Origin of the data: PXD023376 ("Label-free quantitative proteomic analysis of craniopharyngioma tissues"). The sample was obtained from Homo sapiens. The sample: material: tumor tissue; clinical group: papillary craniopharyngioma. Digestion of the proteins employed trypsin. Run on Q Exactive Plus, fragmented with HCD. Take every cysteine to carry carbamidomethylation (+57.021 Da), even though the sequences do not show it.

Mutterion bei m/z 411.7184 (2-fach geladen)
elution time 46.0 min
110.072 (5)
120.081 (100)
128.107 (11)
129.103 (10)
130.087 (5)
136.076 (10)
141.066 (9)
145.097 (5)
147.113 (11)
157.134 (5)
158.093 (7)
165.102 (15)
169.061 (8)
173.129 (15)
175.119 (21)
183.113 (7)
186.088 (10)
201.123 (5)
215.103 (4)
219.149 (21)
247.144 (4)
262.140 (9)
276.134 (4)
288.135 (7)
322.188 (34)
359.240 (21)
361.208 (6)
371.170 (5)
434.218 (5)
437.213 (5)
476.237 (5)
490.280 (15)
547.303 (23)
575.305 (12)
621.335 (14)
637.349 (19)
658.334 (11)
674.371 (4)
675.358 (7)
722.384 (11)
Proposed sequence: ANFMAIR [99%]
Precursor mass error: +0.6 ppm
Cleavages seen: 4 of 6
Precursor neutral mass: 821.422 Da
Order not shown by the fragments: A1-N2, A5-I6
Labelled peaks: immonium F 120.081 | a2 158.093 | b2-NH3 169.061 | y1 175.119 | b2 186.088 | y3 359.240 | y4 490.280 | y5 637.349